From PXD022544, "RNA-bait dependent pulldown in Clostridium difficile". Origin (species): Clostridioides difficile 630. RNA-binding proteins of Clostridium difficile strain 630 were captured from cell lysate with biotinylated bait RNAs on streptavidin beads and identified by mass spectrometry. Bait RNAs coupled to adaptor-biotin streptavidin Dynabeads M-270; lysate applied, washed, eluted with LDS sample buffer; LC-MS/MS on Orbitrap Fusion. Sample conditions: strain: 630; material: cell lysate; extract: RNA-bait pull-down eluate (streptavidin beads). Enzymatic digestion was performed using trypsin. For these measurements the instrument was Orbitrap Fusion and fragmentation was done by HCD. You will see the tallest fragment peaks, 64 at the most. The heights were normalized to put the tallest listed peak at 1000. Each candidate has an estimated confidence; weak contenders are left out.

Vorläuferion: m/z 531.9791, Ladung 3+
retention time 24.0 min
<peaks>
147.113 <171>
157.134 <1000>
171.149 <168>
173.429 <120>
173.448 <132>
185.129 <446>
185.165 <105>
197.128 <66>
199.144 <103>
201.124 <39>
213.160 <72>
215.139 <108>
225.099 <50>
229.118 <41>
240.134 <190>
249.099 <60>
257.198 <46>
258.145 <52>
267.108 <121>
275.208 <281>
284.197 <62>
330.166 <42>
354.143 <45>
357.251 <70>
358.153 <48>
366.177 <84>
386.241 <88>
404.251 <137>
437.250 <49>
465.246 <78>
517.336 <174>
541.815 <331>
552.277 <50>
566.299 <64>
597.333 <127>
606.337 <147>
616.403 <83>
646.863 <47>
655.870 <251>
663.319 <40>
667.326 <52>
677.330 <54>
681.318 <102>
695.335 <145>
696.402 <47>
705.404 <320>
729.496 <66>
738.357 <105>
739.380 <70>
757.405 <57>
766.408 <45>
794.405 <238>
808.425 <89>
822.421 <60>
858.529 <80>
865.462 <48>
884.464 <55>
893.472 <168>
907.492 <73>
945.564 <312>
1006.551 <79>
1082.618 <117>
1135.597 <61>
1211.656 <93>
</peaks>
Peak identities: y1 = 147.113, y2 = 275.208, y3 = 404.251, y4 = 517.336, y5 = 616.403, y7 = 858.529, y8 = 945.564, y9 = 1082.618, y9^2 = 541.815, y10 = 1211.656, y10^2 = 606.337, y11^2 = 655.870, y12^2 = 705.404, b2 = 185.129, b3 = 284.197, y2-18 = 257.198, y3-18 = 386.241, y10-18^2 = 597.333, y11-18^2 = 646.863, y12-18^2 = 696.402, a2 = 157.134, internal VV-28 = 171.149, internal LV-28 = 185.165, internal VV = 199.144, internal VE-28 = 201.124, internal LV = 213.160, internal HS = 225.099, internal VE = 229.118, internal EK-18 = 240.134, internal EH-18 = 249.099, internal EK = 258.145, internal EH = 267.108, internal SEL = 330.166, internal EHS = 354.143, internal VEH = 366.177, internal VVEH = 465.246
Suggested sequence: ALVVEHSELVIEKK (firm)
PTMs: none | Chemical formula: C72H124N18O22 | Error: +1.1 ppm | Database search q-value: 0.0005 | Protein match: Phosphoenolpyruvate-protein phosphotransferase (ptsI, Q183J1) | Protein positions: 17-30 | Measured neutral mass: 1592.915 Da | Order not fixed by the main ion series: A1-L2, E8-L9